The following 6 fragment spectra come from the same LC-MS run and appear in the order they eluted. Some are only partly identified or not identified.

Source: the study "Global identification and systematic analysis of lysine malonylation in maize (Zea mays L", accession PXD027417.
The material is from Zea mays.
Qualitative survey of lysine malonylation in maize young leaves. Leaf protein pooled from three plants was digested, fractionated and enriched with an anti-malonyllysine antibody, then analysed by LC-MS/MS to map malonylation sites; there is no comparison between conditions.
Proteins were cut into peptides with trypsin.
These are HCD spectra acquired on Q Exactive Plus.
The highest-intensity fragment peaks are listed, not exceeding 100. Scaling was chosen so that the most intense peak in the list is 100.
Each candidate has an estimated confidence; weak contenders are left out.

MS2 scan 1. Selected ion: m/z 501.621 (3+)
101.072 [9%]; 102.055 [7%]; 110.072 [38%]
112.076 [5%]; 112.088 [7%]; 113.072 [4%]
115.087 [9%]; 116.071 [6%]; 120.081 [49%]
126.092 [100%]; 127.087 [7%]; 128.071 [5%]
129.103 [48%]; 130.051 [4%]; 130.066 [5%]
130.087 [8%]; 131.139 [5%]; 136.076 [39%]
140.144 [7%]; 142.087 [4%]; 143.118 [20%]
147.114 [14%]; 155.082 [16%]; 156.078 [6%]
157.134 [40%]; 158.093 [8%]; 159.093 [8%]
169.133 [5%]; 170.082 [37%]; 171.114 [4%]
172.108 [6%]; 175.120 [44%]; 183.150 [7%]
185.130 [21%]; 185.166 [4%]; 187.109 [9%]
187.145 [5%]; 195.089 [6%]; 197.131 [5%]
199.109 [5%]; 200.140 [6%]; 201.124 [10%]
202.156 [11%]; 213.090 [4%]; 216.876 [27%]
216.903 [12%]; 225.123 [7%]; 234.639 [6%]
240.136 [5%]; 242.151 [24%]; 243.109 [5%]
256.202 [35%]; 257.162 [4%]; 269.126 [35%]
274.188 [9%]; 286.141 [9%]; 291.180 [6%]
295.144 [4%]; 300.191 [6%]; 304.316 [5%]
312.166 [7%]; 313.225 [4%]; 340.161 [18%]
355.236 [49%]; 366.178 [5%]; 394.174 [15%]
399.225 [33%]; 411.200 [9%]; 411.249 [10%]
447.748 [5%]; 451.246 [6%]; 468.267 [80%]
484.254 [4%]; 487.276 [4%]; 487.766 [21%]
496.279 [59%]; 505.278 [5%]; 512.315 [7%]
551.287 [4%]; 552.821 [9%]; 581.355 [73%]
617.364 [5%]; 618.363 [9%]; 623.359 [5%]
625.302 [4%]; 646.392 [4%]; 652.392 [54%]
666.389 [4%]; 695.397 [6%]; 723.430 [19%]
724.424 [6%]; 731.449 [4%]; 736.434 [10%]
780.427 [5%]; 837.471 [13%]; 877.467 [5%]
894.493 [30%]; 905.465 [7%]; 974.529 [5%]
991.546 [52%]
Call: LAK[Malonyl]LPGNAAIGHVR
How sure: 99%
Formula: C66H111N21O19
Peaks accounted for: 110.072 immonium H; 112.088 immonium R-NH3; 127.087 internal PG-CO; 143.118 internal IG-CO; 155.082 internal PG; 157.134 a_2; 158.093 y_1-NH3; 171.114 internal IG; 175.120 y_1; 185.130 b_2; 195.089 internal GH; 234.639 y_4++; 242.151 internal AIG; 243.109 internal GNA; 257.162 y_2-NH3; 269.126 internal PGN; 274.188 y_2; 286.141 internal AK[Malonyl]; 291.180 y_5++; 340.161 internal PGNA; 399.225 b_3; 411.200 internal PGNAA; 411.249 y_3; 447.748 y_9++; 451.246 y_4-NH3; 468.267 y_4; 487.766 y_10-NH3++; 496.279 y_10++; 512.315 b_4; 552.821 y_11++; 581.355 y_5; 652.392 y_6; 666.389 b_6; 723.430 y_7; 724.424 y_7 iso1; 780.427 b_7; 837.471 y_8; 877.467 y_9-NH3; 894.493 y_9; 974.529 y_10-NH3; 991.546 y_10

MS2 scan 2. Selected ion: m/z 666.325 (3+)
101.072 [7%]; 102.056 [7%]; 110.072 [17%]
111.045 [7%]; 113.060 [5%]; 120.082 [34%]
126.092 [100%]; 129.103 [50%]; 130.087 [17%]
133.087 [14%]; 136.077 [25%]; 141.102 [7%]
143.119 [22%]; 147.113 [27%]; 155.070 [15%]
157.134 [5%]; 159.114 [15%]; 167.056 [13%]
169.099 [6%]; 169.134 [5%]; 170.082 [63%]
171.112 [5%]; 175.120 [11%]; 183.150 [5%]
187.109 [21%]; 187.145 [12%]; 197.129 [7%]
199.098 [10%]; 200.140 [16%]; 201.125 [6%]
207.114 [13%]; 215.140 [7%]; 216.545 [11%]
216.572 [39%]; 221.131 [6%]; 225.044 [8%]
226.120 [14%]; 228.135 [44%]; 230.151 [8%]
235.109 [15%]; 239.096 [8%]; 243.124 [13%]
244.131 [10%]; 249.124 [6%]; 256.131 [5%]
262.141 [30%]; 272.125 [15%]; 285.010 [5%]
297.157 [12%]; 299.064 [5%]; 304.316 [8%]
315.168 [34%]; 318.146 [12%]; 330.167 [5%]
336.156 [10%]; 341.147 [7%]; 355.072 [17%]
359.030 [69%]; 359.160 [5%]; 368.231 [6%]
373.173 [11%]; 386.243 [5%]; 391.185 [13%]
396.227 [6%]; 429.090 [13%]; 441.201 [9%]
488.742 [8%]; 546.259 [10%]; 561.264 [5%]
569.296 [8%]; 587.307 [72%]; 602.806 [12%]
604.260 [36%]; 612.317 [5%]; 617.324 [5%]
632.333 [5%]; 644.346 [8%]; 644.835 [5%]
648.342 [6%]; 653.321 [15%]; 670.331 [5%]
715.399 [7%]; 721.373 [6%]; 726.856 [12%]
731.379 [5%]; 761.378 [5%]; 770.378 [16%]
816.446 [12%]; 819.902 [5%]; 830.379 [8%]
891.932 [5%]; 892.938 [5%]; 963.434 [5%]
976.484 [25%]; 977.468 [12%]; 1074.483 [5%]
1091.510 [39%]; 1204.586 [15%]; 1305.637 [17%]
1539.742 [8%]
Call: K[Malonyl]GSVSFTIDC[Carbamidomethyl]TKPVEDK
How sure: 99%
Formula: C85H137N21O32S
Peaks accounted for: 102.056 immonium E; 120.082 immonium F; 129.103 y_1-H2O; 130.087 y_1-NH3; 147.113 y_1; 187.109 a_1; 244.131 a_2; 262.141 y_2; 272.125 b_2; 318.146 internal SFT-H2O; 330.167 internal TID; 336.156 internal SFT; 341.147 b_3-H2O; 359.160 b_3; 373.173 y_3-H2O; 391.185 y_3; 441.201 b_4-NH3; 488.742 y_8++; 546.259 y_9++; 569.296 y_5-H2O; 587.307 y_5; 602.806 y_10++; 653.321 y_11++; 715.399 y_6; 726.856 y_12++; 761.378 y_13-H2O++; 770.378 y_13++; 816.446 y_7; 819.902 y_14++; 891.932 y_16++; 976.484 y_8; 1074.483 y_9-NH3; 1091.510 y_9; 1204.586 y_10; 1305.637 y_11; 1539.742 y_13

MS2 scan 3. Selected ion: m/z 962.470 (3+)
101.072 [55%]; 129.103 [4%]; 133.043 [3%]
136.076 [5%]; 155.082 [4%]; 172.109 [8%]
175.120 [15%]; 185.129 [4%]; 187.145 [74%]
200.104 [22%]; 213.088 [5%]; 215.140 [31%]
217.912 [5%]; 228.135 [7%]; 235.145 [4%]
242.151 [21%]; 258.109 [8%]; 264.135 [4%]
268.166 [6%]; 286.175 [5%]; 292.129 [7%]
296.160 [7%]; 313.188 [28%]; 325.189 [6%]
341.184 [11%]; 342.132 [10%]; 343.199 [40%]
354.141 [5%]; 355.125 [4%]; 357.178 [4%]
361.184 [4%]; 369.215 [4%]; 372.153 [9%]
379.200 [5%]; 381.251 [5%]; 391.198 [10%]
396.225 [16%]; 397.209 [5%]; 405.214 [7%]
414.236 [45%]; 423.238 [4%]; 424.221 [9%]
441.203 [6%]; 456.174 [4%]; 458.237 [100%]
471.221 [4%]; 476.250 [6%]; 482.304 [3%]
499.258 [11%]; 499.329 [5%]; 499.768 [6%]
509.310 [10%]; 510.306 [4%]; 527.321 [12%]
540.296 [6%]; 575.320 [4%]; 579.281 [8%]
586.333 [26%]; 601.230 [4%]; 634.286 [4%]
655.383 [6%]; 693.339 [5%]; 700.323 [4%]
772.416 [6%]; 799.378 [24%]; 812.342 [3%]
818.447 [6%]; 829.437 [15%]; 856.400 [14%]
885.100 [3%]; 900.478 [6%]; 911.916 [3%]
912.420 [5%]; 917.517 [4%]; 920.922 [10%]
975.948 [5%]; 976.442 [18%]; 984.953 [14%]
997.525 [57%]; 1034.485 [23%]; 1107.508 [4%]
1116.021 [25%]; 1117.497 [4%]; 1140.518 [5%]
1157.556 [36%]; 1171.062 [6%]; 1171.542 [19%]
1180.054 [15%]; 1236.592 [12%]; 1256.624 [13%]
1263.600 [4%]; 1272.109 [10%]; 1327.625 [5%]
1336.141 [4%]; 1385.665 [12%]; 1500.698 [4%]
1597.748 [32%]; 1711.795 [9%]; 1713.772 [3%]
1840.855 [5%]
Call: TLQALQYVQENPDEVC[Carbamidomethyl]PAGWKPGER
How sure: 99%
Formula: C126H193N35O41S
Peaks accounted for: 101.072 immonium Q; 133.043 immonium C(cam); 136.076 immonium Y; 155.082 internal PG; 172.109 internal QA-CO; 175.120 y_1; 185.129 internal AL; 187.145 a_2; 200.104 internal QA; 213.088 internal PD; 215.140 b_2; 228.135 internal VQ; 242.151 internal LQ; 258.109 internal QE; 264.135 internal QY-CO; 292.129 internal QY; 313.188 internal LQA; 325.189 b_3-H2O; 342.132 internal PDE; 343.199 b_3; 354.141 internal QEN-H2O; 357.178 internal VQE; 361.184 y_3; 372.153 internal QEN; 391.198 internal QYV; 396.225 b_4-H2O; 397.209 b_4-NH3; 405.214 internal LQY; 414.236 b_4; 441.203 internal PDEV; 456.174 internal ENPD; 458.237 y_4; 471.221 internal VQEN; 476.250 internal ALQY; 499.329 a_5; 509.310 b_5-H2O; 510.306 b_5-H2O iso1; 527.321 b_5; 540.296 internal PAGWK; 579.281 y_10++; 586.333 y_5; 601.230 internal PDEVC[Carbamidomethyl]; 655.383 b_6; 693.339 y_12++; 772.416 y_6; 799.378 y_14++; 818.447 b_7; 829.437 y_7; 856.400 y_15++; 900.478 y_8; 911.916 y_16-H2O++; 912.420 y_16-H2O++ iso1; 917.517 b_8; 920.922 y_16++; 975.948 y_17-H2O++; 976.442 y_17-NH3++; 984.953 y_17++; 997.525 y_9; 1034.485 y_18++; 1107.508 y_19-NH3++; 1116.021 y_19++; 1157.556 y_10; 1171.542 y_20-NH3++; 1180.054 y_20++; 1236.592 y_21++; 1256.624 y_11; 1263.600 y_22-NH3++; 1272.109 y_22++; 1327.625 y_23-NH3++; 1336.141 y_23++; 1597.748 y_14; 1711.795 y_15

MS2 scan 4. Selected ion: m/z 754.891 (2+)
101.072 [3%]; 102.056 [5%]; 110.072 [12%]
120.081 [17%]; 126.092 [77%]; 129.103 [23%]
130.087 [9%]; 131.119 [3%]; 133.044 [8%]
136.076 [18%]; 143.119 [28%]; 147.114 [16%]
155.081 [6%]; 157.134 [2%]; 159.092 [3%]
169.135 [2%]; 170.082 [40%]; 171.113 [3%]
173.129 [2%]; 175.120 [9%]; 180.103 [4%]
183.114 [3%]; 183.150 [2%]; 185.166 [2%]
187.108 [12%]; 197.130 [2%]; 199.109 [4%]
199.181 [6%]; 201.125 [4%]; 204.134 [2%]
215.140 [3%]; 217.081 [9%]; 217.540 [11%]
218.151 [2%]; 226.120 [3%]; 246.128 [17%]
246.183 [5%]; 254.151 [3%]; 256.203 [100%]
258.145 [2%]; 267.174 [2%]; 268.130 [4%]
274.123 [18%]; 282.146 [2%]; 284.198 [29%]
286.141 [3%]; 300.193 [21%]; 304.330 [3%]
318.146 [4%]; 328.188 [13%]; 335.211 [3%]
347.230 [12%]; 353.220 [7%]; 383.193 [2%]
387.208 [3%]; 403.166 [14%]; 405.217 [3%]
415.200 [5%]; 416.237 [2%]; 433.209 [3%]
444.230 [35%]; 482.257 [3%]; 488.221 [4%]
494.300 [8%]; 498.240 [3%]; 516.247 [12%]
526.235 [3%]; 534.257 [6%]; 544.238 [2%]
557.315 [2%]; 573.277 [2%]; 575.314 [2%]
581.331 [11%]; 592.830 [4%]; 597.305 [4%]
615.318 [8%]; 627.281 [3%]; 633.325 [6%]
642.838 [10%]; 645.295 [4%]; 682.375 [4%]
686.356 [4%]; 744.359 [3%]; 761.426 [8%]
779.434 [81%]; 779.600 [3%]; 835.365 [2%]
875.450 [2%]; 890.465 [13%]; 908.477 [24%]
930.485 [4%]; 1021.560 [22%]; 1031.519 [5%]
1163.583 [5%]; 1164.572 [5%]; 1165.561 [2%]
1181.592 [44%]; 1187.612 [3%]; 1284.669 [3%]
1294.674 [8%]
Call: K[Malonyl]LC[Carbamidomethyl]LEPTSFTVK
How sure: 99%
Formula: C67H109N15O22S
Peaks accounted for: 102.056 immonium E; 120.081 immonium F; 129.103 y_1-H2O; 130.087 y_1-NH3; 133.044 immonium C(cam); 147.114 y_1; 187.108 a_1; 246.183 y_2; 268.130 internal PTS-H2O; 286.141 internal PTS; 300.193 a_2; 328.188 b_2; 347.230 y_3; 387.208 internal LC[Carbamidomethyl]L; 403.166 internal C[Carbamidomethyl]LE; 433.209 internal PTSF; 488.221 b_3; 494.300 y_4; 516.247 internal LC[Carbamidomethyl]LE; 534.257 internal PTSFT; 581.331 y_5; 633.325 internal PTSFTV; 682.375 y_6; 761.426 y_7-H2O; 779.434 y_7; 890.465 y_8-H2O; 908.477 y_8; 1021.560 y_9; 1163.583 y_10-H2O; 1164.572 y_10-NH3; 1165.561 y_10-NH3 iso1; 1181.592 y_10; 1294.674 y_11

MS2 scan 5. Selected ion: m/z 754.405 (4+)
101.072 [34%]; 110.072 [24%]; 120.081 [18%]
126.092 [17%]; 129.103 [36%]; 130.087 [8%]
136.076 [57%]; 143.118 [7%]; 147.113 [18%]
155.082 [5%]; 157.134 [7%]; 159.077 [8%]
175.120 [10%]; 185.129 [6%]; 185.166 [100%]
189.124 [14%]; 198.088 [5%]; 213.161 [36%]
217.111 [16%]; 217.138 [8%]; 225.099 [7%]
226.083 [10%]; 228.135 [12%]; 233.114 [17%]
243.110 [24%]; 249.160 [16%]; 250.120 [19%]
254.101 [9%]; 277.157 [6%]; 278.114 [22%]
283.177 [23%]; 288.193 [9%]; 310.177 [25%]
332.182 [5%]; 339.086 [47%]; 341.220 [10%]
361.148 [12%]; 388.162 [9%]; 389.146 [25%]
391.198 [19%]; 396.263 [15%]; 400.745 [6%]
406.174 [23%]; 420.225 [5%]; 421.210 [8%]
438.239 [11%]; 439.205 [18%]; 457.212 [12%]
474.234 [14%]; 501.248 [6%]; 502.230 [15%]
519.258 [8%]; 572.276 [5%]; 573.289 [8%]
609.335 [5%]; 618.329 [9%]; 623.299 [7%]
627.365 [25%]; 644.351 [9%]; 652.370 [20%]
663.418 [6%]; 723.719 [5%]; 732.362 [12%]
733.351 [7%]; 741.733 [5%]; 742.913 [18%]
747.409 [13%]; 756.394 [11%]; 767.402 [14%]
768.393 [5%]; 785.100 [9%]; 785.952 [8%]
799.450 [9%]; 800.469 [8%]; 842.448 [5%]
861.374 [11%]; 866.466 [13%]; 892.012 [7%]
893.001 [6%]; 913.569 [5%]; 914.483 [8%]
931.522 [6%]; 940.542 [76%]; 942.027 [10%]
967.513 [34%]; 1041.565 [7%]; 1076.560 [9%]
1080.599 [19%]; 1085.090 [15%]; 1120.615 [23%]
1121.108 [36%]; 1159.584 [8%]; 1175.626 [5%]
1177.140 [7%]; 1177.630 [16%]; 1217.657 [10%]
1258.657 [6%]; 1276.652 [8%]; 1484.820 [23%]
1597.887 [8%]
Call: LVQNYIASSDPGKLPK[Malonyl]HLTVDTLQYK
How sure: 50%
Alternative assignments: LVQNYIASSDPGK[Malonyl]LPKHLTVDTLQYK, 40%
Peaks accounted for for the leading candidate: 101.072 immonium Q; 110.072 immonium H; 129.103 y_1-H2O; 130.087 y_1-NH3; 136.076 immonium Y; 147.113 y_1; 185.166 a_2; 213.161 b_2; 283.177 internal PGK; 310.177 y_2; 341.220 b_3; 391.198 internal NYI; 396.263 internal PGKL; 406.174 internal QNY; 420.225 y_3-H2O; 421.210 y_3-NH3; 438.239 y_3; 519.258 internal QNYI; 609.335 y_10++; 618.329 b_5; 652.370 y_5; 756.394 y_12-NH3++; 767.402 y_6; 768.393 y_6 iso1; 866.466 y_7; 967.513 y_8; 1080.599 y_9; 1217.657 y_10

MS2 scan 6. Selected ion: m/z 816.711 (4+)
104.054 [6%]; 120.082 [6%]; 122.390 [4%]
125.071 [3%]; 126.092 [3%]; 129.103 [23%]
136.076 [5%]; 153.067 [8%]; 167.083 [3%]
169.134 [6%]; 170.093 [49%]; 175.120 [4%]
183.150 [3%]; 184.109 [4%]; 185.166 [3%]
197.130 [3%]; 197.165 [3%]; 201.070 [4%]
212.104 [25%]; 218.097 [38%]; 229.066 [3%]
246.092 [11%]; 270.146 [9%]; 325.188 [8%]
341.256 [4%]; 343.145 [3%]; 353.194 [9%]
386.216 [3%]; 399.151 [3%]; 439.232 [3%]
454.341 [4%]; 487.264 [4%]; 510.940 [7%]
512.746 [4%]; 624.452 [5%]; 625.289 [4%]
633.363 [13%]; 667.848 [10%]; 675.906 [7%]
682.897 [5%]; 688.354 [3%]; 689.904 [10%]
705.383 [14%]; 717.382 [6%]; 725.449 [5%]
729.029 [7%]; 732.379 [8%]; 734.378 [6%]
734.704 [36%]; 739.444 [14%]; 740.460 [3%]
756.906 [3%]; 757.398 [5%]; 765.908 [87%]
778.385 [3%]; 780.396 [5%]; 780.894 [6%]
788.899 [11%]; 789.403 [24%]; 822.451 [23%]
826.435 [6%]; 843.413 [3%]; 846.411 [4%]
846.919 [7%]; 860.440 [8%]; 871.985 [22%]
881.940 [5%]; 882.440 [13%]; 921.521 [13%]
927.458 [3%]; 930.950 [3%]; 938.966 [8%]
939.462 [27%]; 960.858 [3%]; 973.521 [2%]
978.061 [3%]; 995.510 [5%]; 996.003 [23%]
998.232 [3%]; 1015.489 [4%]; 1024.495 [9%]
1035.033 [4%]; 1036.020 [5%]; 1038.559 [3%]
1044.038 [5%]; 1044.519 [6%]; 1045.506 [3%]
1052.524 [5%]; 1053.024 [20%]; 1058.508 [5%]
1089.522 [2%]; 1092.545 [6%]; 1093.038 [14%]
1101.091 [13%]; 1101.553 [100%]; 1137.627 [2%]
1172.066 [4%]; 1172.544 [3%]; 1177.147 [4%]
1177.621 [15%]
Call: KVILKDK[Malonyl]PDADIVVLPVGSVVTADYRPNR
How sure: 45%
Alternative assignments: KVILK[Malonyl]DKPDADIVVLPVGSVVTADYRPNR, 45%
Peaks accounted for for the leading candidate: 136.076 immonium Y; 175.120 y_1; 341.256 b_3; 353.194 y_5++; 386.216 y_3; 399.151 internal PDAD; 454.341 b_4; 510.940 y_14+++; 667.848 y_12++; 688.354 y_5-NH3; 705.383 y_5; 717.382 y_13++; 756.906 y_14-H2O++; 757.398 y_14-NH3++; 765.908 y_14++; 822.451 y_15++; 871.985 y_16++; 921.521 y_17++; 978.061 y_18++